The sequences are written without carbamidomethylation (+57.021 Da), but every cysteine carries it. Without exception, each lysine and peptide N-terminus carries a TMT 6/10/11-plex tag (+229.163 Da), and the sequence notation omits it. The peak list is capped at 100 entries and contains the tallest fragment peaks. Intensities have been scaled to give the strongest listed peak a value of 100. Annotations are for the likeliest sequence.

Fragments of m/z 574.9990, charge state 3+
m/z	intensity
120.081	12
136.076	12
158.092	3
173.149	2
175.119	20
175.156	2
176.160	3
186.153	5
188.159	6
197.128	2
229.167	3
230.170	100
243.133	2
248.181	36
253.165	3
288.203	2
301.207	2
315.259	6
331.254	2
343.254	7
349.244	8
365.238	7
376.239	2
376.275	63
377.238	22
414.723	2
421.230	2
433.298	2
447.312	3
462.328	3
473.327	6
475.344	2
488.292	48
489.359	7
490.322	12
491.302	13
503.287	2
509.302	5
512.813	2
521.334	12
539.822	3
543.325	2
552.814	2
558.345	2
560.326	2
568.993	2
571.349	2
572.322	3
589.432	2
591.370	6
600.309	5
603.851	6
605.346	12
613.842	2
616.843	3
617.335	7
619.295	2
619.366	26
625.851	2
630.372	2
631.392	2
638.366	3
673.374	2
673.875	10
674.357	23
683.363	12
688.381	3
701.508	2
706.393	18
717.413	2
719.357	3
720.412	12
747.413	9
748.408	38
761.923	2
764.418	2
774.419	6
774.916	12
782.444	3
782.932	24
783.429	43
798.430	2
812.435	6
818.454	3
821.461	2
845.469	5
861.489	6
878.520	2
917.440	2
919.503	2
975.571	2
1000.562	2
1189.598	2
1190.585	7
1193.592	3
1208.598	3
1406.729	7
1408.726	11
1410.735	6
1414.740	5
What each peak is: 376.275 -> y1 | 491.302 -> y2 | 605.346 -> y3 | 706.393 -> y4 | 975.571 -> y6 | 488.292 -> y6 2+ | 552.814 -> y7 2+ | 617.335 -> y8 2+ | 673.875 -> y9 2+ | 377.238 -> b1 | 490.322 -> b2 | 619.366 -> b3 | 748.408 -> b4 | 861.489 -> b5 | 509.302 -> b6 2+ | 616.843 -> b8 2+ | 674.357 -> b9 2+ | 688.381 -> y4-H2O | 845.469 -> y5-NH3 | 1000.562 -> b6-NH3 | 349.244 -> a1 | 462.328 -> a2 | 591.370 -> a3 | 720.412 -> a4 | 568.993 -> p-H2O 3+ | 243.133 -> int IE | 120.081 -> immonium F | 230.170 -> tag ion
Top candidate: FIEELRTNDK
Reliability: 0.99
Modifications: only the fixed ones | Formula: C71[13C]8H129N17[15N]2O23 | Calculated monoisotopic mass: 1721.9718 Da | Mass error: +2.0 ppm | Matched intensity: 54% | Bonds covered: 9 of 9 | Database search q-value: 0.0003 | Neutral mass: 1721.975 Da | Order not shown by the fragments: none

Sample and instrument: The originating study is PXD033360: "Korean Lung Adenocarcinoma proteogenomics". The sample analysed here came from Homo sapiens. Sample details: material: lung tissue; clinical group: never-smoker lung adenocarcinoma without EGFR or ALK alteration; extract: tryptic peptides, high-pH reversed-phase fraction, global proteome; fraction: 20. Enzymatic digestion was performed using trypsin. Spectra from Q Exactive, fragmentation method HCD.